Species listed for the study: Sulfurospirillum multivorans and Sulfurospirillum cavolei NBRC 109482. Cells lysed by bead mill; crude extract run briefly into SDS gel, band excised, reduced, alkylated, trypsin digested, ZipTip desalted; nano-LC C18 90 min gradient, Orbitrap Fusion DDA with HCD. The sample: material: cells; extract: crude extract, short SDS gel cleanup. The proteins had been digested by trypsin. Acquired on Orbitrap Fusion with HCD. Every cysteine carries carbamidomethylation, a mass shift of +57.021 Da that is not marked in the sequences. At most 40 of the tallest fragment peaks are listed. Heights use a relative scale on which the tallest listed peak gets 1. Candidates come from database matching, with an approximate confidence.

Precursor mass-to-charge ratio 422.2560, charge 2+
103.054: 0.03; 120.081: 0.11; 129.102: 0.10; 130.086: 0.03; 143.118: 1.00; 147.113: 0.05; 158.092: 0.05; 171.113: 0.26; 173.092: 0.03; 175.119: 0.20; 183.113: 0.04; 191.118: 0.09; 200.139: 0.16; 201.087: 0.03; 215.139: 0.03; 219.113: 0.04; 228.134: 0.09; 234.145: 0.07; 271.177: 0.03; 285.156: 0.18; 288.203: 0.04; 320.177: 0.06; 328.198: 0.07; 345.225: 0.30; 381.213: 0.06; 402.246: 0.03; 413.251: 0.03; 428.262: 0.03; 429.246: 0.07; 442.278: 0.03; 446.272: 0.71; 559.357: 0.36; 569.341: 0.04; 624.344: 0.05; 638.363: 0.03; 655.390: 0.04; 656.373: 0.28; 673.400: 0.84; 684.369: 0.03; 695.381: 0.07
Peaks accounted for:
a2: 143.118
y1-17: 158.092
b2: 171.113
y1: 175.119
internal-LN-28: 200.139
internal-LT: 215.139
internal-LN: 228.134
y2-17: 271.177
b3: 285.156
y2: 288.203
y3-17: 328.198
y3: 345.225
b4-17: 381.213
prec-18(2+): 413.251
y4-18: 428.262
y4-17: 429.246
y4: 446.272
y5: 559.357
y6-18: 655.390
y6-17: 656.373
y6: 673.400
Candidate peptides: {"GLNLTGLR": "99%"}
Modified residues: none
Calculated monoisotopic mass: 842.4974 Da
Error: +0.1 ppm
Explained intensity: 83%
Protein: Acyl-[acyl-carrier-protein]--UDP-N-acetylglucosamine O-acyltransferase (lpxA, A0AA86DX29)
Protein positions: 192-199
Taxon: Sulfurospirillum multivorans
Measured neutral mass: 842.497 Da
Residues the ladder does not order: G1-L2